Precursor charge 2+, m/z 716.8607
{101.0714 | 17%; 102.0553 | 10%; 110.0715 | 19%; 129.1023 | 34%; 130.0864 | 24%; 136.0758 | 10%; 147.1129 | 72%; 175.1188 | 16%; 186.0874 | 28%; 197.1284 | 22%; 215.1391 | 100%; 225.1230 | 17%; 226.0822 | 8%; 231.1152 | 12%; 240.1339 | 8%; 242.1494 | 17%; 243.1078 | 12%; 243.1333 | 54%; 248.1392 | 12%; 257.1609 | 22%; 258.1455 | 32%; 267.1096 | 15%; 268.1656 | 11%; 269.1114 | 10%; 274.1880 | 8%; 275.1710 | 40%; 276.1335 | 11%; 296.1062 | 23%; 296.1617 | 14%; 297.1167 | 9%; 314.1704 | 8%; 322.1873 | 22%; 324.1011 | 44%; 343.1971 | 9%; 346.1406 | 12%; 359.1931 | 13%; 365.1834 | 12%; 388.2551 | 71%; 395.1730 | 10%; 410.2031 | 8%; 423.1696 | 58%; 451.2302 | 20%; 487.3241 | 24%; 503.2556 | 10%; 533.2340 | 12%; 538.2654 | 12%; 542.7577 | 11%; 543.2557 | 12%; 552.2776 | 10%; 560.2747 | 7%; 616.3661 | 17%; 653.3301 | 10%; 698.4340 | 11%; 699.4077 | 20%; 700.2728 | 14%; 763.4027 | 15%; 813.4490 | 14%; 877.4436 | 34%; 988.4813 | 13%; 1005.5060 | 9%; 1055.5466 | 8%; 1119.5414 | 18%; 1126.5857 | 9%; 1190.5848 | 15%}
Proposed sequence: ELANQNM[Oxidation]EVLQK
ID confidence: 99%
Also possible: none
PTMs: oxidation on M7
Chemical formula: C59H101N17O22S
Theoretical neutral mass: 1431.7028 Da
Mass error: +2.8 ppm
Bond coverage: 10 of 11
Precursor neutral mass: 1431.707 Da
Order taken from the database: E1-L2
Assignments: 101.0714 imm Q, 102.0553 a1+, 129.1023 y1-H2O+, 130.0864 y1-NH3+, 147.1129 y1+, 186.0874 internal AN, 215.1391 a2+, 225.1230 b2-H2O+, 242.1494 internal LQ, 243.1078 internal NQ, 243.1333 b2+, 257.1609 y2-H2O+, 258.1455 y2-NH3+, 275.1710 y2+, 296.1617 b3-H2O+, 314.1704 b3+, 388.2551 y3+, 410.2031 b4-H2O+, 487.3241 y4+, 503.2556 y8++, 538.2654 b5-H2O+, 560.2747 y9++, 616.3661 y5+, 699.4077 y6-CH4SO+, 763.4027 y6+, 813.4490 y7-CH4SO+, 877.4436 y7+, 988.4813 y8-NH3+, 1005.5060 y8+, 1055.5466 y9-CH4SO+, 1119.5414 y9+, 1126.5857 y10-CH4SO+, 1190.5848 y10+

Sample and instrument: Biological source: Arabidopsis thaliana. The sample: material: anthers; time: flower stage 12-15; genotype: wild type; extract: anti-FLAG immunoprecipitation. Digestion was done with trypsin. Fragmentation was carried out by HCD, with LTQ as the instrument.